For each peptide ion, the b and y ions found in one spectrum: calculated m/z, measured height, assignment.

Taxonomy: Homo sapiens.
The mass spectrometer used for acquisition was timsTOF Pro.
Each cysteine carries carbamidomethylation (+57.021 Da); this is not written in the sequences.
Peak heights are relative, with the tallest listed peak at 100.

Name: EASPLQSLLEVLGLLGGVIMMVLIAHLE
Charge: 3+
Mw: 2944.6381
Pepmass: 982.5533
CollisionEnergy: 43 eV
peaks:
  - [582.325, 43, "y5+"]
  - [794.477, 100, "y7+"]
  - [826.430, 26, "b8+"]
  - [925.518, 99, "y8+"]

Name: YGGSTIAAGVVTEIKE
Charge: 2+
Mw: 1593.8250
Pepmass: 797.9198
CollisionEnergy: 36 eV
peaks:
  - [276.155, 86, "y2+"]
  - [365.146, 47, "b4+"]
  - [389.239, 64, "y3+"]
  - [466.193, 84, "b5+"]
  - [518.282, 67, "y4+"]
  - [579.277, 100, "b6+"]
  - [619.330, 60, "y5+"]
  - [650.314, 42, "b7+"]
  - [718.398, 47, "y6+"]
  - [721.352, 62, "b8+"]
  - [874.488, 84, "y8+"]
  - [945.525, 9, "y9+"]
  - [976.510, 59, "b11+"]
  - [1016.562, 58, "y10+"]
  - [1129.646, 45, "y11+"]

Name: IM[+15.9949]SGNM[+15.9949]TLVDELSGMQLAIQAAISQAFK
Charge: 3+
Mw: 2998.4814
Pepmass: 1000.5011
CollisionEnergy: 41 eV
peaks:
  - [365.218, 46, "y3+"]
  - [493.277, 73, "y4+"]
  - [580.309, 49, "y5+"]
  - [693.393, 30, "y6+"]
  - [764.430, 73, "y7+"]
  - [767.306, 100, "b7+"]
  - [832.445, 48, "y16++"]
  - [835.467, 99, "y8+"]
  - [880.390, 34, "b8+"]
  - [963.526, 58, "y9+"]
  - [979.459, 44, "b9+"]
  - [1076.610, 47, "y10+"]
  - [1147.647, 21, "y11+"]
  - [1260.731, 83, "y12+"]
  - [1336.612, 66, "b12+"]

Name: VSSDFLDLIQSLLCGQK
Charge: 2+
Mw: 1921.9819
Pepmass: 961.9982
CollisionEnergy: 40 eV
peaks:
  - [332.193, 67, "y3+"]
  - [389.167, 66, "b4+"]
  - [492.223, 76, "y4+"]
  - [536.235, 100, "b5+"]
  - [605.308, 65, "y5+"]
  - [649.319, 82, "b6+"]
  - [718.392, 53, "y6+"]
  - [764.346, 50, "b7+"]
  - [805.424, 75, "y7+"]
  - [877.430, 19, "b8+"]
  - [933.482, 69, "y8+"]
  - [990.514, 59, "b9+"]
  - [1046.566, 36, "y9+"]
  - [1118.573, 51, "b10+"]
  - [1159.650, 8, "y10+"]
  - [1274.677, 45, "y11+"]

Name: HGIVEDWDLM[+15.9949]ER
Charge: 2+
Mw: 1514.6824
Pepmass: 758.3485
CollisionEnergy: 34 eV
peaks:
  - [304.162, 50, "y2+"]
  - [308.172, 47, "b3+"]
  - [407.240, 87, "b4+"]
  - [451.197, 53, "y3+"]
  - [536.283, 20, "b5+"]
  - [564.281, 29, "y4+"]
  - [651.310, 95, "b6+"]
  - [679.308, 88, "y5+"]
  - [837.389, 34, "b7+"]
  - [865.387, 59, "y6+"]
  - [952.416, 100, "b8+"]
  - [980.414, 62, "y7+"]
  - [1109.457, 53, "y8+"]
  - [1208.525, 72, "y9+"]
  - [1212.535, 51, "b10+"]
  - [1321.609, 39, "y10+"]
  - [1378.631, 8, "y11+"]

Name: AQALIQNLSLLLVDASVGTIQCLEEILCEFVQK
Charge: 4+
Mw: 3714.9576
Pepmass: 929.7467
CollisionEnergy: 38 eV
peaks:
  - [271.140, 38, "b3+"]
  - [275.171, 23, "y2+"]
  - [374.240, 66, "y3+"]
  - [384.224, 100, "b4+"]
  - [405.694, 78, "y6++"]
  - [462.236, 39, "y7++"]
  - [497.308, 27, "b5+"]
  - [521.308, 36, "y4+"]
  - [583.300, 9, "y9++"]
  - [625.367, 40, "b6+"]
  - [650.351, 27, "y5+"]
  - [739.410, 17, "b7+"]
  - [784.378, 36, "y12++"]
  - [810.381, 70, "y6+"]
  - [848.408, 29, "y13++"]
  - [852.494, 33, "b8+"]
  - [923.466, 19, "y7+"]
  - [939.526, 34, "b9+"]
  - [983.984, 35, "y16++"]
  - [1033.518, 39, "y17++"]
  - [1036.550, 17, "y8+"]
  - [1052.610, 24, "b10+"]
  - [1077.035, 45, "y18++"]
  - [1165.592, 22, "y9+"]
  - [1165.694, 15, "b11+"]
  - [1170.067, 41, "y20++"]
  - [1294.635, 4, "y10+"]
  - [1407.719, 5, "y11+"]

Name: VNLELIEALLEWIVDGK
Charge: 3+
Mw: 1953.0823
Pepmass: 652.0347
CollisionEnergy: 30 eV
peaks:
  - [319.161, 79, "y3+"]
  - [327.203, 62, "b3+"]
  - [418.230, 84, "y4+"]
  - [456.245, 52, "b4+"]
  - [531.314, 44, "y5+"]
  - [569.329, 43, "b5+"]
  - [682.413, 55, "b6+"]
  - [717.393, 43, "y6+"]
  - [811.456, 100, "b7+"]
  - [846.436, 10, "y7+"]
  - [882.493, 48, "b8+"]
  - [959.520, 63, "y8+"]
  - [1072.604, 54, "y9+"]
  - [1108.661, 56, "b10+"]
  - [1143.641, 45, "y10+"]
  - [1237.704, 27, "b11+"]
  - [1272.683, 60, "y11+"]
  - [1423.783, 27, "b12+"]

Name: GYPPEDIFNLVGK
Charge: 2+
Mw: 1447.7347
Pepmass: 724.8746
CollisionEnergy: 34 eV
peaks:
  - [303.203, 57, "y3+"]
  - [318.145, 86, "b3+"]
  - [416.287, 61, "y4+"]
  - [530.330, 51, "y5+"]
  - [544.240, 100, "b5+"]
  - [677.398, 70, "y6+"]
  - [772.351, 45, "b7+"]
  - [905.509, 46, "y8+"]
  - [1034.552, 47, "y9+"]
  - [1131.604, 43, "y10+"]
  - [1228.657, 64, "y11+"]

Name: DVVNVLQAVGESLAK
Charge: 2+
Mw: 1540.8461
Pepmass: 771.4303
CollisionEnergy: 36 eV
peaks:
  - [215.103, 56, "b2+"]
  - [314.171, 56, "b3+"]
  - [331.234, 31, "y3+"]
  - [418.266, 20, "y4+"]
  - [428.214, 79, "b4+"]
  - [527.282, 67, "b5+"]
  - [547.309, 40, "y5+"]
  - [604.330, 55, "y6+"]
  - [640.366, 22, "b6+"]
  - [703.398, 24, "y7+"]
  - [768.425, 33, "b7+"]
  - [774.436, 25, "y8+"]
  - [839.462, 29, "b8+"]
  - [902.494, 26, "y9+"]
  - [938.531, 10, "b9+"]
  - [1015.578, 100, "y10+"]
  - [1114.647, 12, "y11+"]

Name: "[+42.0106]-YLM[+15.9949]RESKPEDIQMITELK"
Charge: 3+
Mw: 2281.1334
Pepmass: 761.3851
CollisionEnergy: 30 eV
peaks:
  - [431.739, 20, "y7++"]
  - [532.266, 13, "b8++"]
  - [545.794, 31, "y9++"]
  - [596.787, 100, "b9++"]
  - [622.302, 23, "b4+"]
  - [710.842, 24, "b11++"]
  - [751.344, 16, "b5+"]
  - [862.470, 33, "y7+"]
  - [1011.979, 11, "b16++"]
  - [1063.524, 10, "b8+"]
  - [1068.521, 19, "b17++"]
  - [1090.581, 14, "y9+"]
  - [1192.567, 20, "b9+"]
  - [1307.594, 9, "b10+"]

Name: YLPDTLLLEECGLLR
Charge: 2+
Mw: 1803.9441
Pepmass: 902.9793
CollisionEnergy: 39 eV
peaks:
  - [277.155, 93, "b2+"]
  - [288.203, 80, "y2+"]
  - [374.207, 23, "b3+"]
  - [401.287, 23, "y3+"]
  - [458.309, 100, "y4+"]
  - [489.234, 26, "b4+"]
  - [590.282, 46, "b5+"]
  - [618.339, 81, "y5+"]
  - [703.366, 47, "b6+"]
  - [747.382, 84, "y6+"]
  - [816.450, 66, "b7+"]
  - [876.424, 92, "y7+"]
  - [929.534, 51, "b8+"]
  - [989.508, 78, "y8+"]
  - [1058.577, 22, "b9+"]
  - [1102.593, 42, "y9+"]
  - [1187.619, 13, "b10+"]
  - [1215.677, 8, "y10+"]
  - [1316.724, 18, "y11+"]
  - [1431.751, 39, "y12+"]
  - [1528.804, 36, "y13+"]

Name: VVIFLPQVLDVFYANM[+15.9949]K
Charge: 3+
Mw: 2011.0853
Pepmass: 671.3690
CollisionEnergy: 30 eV
peaks:
  - [479.228, 72, "y4+"]
  - [572.381, 49, "b5+"]
  - [642.292, 72, "y5+"]
  - [672.337, 100, "y11++"]
  - [789.360, 90, "y6+"]
  - [1003.455, 55, "y8+"]